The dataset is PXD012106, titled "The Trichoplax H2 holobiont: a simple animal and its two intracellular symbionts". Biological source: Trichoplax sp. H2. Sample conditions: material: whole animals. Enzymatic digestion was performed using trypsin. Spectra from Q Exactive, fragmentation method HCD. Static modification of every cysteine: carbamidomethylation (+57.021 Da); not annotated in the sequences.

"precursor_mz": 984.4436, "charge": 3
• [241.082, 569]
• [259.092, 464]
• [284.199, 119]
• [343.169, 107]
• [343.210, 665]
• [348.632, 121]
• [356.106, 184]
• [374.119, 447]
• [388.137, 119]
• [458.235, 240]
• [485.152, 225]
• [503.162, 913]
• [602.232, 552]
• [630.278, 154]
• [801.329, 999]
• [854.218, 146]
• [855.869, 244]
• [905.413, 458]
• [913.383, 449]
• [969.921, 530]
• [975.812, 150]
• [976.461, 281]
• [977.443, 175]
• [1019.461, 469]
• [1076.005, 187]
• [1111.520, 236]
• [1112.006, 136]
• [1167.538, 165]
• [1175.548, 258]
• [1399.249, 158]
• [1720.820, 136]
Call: (ac)-SEEDVQALVIDNGSGMCKAGFAGDDAPR
Match probability: 0.99
PTMs: acetylation on the N-terminus; Calculated monoisotopic mass: 2950.3073 Da; Intensity explained: 87%; Bond coverage: 15 of 27; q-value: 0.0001; Protein match: Actin (actin, Q7YTV5); Residues: 2-29; Precursor neutral mass: 2950.309 Da; Residues whose order the peaks leave open: S1-E2, N12-K18, G20-A22, G23-D24, A26-R28
Fragment assignments:
m/z 241.08: b(2)-18
m/z 259.09: b(2)
m/z 284.20: int ALV
m/z 343.21: y(3)
m/z 356.11: int EED-18
m/z 374.12: int EED
m/z 388.14: b(3)
m/z 458.24: y(4)
m/z 485.15: b(4)-18
m/z 503.16: b(4)
m/z 602.23: b(5)
m/z 630.28: y(6)
m/z 801.33: b(7)
m/z 855.87: y(17)^2
m/z 905.41: y(9)
m/z 913.38: y(18)^2
m/z 969.92: y(19)^2
m/z 976.46: y(10)
m/z 1019.46: y(20)^2
m/z 1076.01: y(21)^2
m/z 1111.52: y(22)^2
m/z 1175.55: y(23)^2